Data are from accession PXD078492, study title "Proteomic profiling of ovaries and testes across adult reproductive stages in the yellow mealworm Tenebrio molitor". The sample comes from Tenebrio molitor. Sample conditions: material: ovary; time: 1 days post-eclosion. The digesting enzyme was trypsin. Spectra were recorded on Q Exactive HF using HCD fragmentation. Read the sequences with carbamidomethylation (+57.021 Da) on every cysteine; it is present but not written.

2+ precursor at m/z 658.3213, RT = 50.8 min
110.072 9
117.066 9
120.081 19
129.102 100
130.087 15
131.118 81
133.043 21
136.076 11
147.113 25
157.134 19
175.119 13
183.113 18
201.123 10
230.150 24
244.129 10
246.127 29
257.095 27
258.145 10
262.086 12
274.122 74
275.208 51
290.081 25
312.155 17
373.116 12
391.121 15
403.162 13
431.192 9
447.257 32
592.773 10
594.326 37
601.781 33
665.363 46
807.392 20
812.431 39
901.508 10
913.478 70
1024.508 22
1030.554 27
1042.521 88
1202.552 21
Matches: {"LCETFAFGDKK": "99%"}
Modified residues: only the fixed ones; Theoretical neutral mass: 1314.6278 Da; Share of listed intensity explained: 70%; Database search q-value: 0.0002; Protein's organism: Tenebrio molitor; Measured neutral mass: 1314.628 Da; Stretches of unproven order: G8-D9
Ions assigned:
110.072 9 none
117.066 9 none
120.081 19 immonium F
129.102 100 y1-H2O
130.087 15 y1-NH3
131.118 81 none
133.043 21 immonium C(cam)
136.076 11 none
147.113 25 y1
157.134 19 none
175.119 13 none
183.113 18 none
201.123 10 none
230.150 24 none
244.129 10 int DK
246.127 29 a2
257.095 27 none
258.145 10 none
262.086 12 int CE-CO
274.122 74 b2
275.208 51 y2
290.081 25 int CE
312.155 17 none
373.116 12 none
391.121 15 none
403.162 13 b3
431.192 9 none
447.257 32 y4
592.773 10 y10-H2O(2+)
594.326 37 y5
601.781 33 y10(2+)
665.363 46 y6
807.392 20 none
812.431 39 y7
901.508 10 none
913.478 70 y8
1024.508 22 y9-H2O
1030.554 27 none
1042.521 88 y9
1202.552 21 y10